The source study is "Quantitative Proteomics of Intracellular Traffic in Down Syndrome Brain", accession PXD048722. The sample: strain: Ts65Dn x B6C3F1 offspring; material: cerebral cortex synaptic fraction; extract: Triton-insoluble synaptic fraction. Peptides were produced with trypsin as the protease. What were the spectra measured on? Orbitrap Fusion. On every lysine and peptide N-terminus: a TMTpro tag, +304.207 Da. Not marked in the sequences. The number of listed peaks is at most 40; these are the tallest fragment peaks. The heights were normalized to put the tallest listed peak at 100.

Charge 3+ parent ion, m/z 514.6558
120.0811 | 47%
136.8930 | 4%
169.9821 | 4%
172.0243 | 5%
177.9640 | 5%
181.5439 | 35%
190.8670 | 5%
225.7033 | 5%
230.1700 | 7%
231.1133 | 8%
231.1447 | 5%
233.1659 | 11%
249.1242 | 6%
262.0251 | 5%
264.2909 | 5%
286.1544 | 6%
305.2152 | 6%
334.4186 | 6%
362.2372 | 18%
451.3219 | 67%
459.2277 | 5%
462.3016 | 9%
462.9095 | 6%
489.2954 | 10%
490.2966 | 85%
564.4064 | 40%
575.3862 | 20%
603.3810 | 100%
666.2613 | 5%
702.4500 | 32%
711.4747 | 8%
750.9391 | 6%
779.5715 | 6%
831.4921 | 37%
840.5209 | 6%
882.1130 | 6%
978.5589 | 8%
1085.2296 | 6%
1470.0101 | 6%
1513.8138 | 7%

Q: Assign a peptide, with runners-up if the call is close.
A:
  GQLVEFLK (prob. 99%)

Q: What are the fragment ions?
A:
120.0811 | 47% imm F
136.8930 | 4% n/a
169.9821 | 4% n/a
172.0243 | 5% n/a
177.9640 | 5% n/a
181.5439 | 35% n/a
190.8670 | 5% n/a
225.7033 | 5% n/a
230.1700 | 7% n/a
231.1133 | 8% n/a
231.1447 | 5% n/a
233.1659 | 11% n/a
249.1242 | 6% n/a
262.0251 | 5% n/a
264.2909 | 5% n/a
286.1544 | 6% n/a
305.2152 | 6% cleaved tag
334.4186 | 6% n/a
362.2372 | 18% b1
451.3219 | 67% y1
459.2277 | 5% n/a
462.3016 | 9% a2
462.9095 | 6% n/a
489.2954 | 10% n/a
490.2966 | 85% b2
564.4064 | 40% y2
575.3862 | 20% a3
603.3810 | 100% b3
666.2613 | 5% n/a
702.4500 | 32% b4
711.4747 | 8% y3
750.9391 | 6% n/a
779.5715 | 6% n/a
831.4921 | 37% b5
840.5209 | 6% y4
882.1130 | 6% n/a
978.5589 | 8% b6
1085.2296 | 6% n/a
1470.0101 | 6% n/a
1513.8138 | 7% n/a

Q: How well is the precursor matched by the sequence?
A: The calculated value is m/z 514.6564, and the resulting error is -1.2 ppm.